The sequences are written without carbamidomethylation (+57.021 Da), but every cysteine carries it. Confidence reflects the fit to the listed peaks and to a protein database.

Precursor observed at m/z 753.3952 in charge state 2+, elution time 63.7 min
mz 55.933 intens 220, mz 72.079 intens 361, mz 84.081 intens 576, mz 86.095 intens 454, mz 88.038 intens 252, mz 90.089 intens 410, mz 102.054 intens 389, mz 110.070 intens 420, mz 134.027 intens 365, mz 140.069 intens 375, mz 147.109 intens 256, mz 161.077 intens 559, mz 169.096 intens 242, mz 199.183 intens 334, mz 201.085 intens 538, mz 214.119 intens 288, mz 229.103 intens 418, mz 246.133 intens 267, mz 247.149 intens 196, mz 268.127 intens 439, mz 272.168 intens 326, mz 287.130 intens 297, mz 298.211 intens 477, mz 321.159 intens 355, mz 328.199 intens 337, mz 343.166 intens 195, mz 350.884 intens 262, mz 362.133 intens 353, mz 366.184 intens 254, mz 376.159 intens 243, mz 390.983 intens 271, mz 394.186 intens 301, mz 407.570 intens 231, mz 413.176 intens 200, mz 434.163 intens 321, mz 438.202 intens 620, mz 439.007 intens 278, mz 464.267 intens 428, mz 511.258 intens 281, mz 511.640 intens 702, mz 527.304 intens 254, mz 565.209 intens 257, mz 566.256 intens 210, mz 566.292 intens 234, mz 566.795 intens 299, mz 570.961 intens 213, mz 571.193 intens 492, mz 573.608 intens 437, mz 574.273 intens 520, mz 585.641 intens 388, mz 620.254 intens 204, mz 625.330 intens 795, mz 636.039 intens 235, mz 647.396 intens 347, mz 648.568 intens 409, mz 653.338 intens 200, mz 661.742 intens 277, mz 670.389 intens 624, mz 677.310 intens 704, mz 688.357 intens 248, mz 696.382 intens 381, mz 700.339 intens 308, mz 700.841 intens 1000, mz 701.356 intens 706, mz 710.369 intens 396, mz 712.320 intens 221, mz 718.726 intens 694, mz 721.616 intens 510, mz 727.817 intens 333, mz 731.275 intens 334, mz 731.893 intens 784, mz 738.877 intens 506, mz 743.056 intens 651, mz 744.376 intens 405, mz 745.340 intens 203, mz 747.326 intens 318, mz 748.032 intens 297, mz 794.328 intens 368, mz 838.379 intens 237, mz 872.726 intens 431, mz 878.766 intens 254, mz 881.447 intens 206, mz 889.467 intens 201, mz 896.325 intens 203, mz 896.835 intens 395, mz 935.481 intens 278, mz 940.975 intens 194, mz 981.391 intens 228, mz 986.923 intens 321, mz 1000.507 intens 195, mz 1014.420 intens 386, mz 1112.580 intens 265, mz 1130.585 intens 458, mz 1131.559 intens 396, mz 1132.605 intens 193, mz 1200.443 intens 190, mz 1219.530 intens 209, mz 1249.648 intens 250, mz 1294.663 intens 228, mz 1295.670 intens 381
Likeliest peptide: unknown

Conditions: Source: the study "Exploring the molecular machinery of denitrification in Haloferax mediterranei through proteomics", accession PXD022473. This sample is of Haloferax mediterranei ATCC 33500 origin. The digestion used trypsin. Note that fragmentation was by CID.